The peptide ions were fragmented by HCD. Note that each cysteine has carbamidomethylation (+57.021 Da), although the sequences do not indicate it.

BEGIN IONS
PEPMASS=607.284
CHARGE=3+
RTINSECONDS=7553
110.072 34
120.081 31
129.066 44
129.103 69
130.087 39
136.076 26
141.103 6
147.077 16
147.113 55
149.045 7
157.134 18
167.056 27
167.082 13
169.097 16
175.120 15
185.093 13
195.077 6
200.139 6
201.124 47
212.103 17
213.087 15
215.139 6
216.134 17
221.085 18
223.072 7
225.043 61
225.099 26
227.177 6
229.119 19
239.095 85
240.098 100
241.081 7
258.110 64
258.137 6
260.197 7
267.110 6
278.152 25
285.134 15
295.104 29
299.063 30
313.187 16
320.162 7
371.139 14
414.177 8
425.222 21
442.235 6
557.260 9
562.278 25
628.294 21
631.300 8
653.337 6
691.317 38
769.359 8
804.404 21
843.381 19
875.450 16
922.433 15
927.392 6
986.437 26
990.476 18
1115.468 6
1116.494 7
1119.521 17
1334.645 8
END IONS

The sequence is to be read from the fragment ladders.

Since the precursor at m/z 607.284 has charge 3+, its neutral mass is 1818.830 Da.

With water plus a proton (19.018) as the starting point, the y ladder from the C-terminus reads:
y1 147.113: +128.095 = K
y2 278.152: +131.039 = M
y3 425.222: +147.070 = F
y4 562.278: +137.056 = H
y5 691.317: +129.039 = E
y6 804.404: +113.087 = L/I
y7 875.450: +71.046 = A
y8 990.476: +115.026 = D
y9 1119.521: +129.045 = E
y11 1334.645: +215.124 = a gap that may be K + S (this step gives no order)
How far from the last y ion to MH+? 485.19 = an unassigned stretch

Result: <gap 485.19><gap 215.124>EDALEHFMK, incomplete where a mass is shown. I and L are not distinguished.

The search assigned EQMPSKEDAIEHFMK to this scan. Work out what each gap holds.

485.19 = EQMP (calculated 485.194)
215.124 = SK (calculated 215.127)
Peptide mass: 1818.828 Da (calculated).

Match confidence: 99%
Ions assigned: 240.098 b2-H2O, 129.103 y1-H2O, 258.110 b2, 147.113 y1, 130.087 y1-NH3, 691.317 y5, 110.072 imm H, 120.081 imm F, 278.152 y2, 562.278 y4, 425.222 y3, 804.404 y6, 628.294 int(PSKEDA), 990.476 y8, 1119.521 y9, 313.187 int(PSK), 875.450 y7, 371.139 b3-H2O, 557.260 int(PSKED), 1334.645 y11, 414.177 int(EHF), 241.081 b2-NH3, 927.392 b8-H2O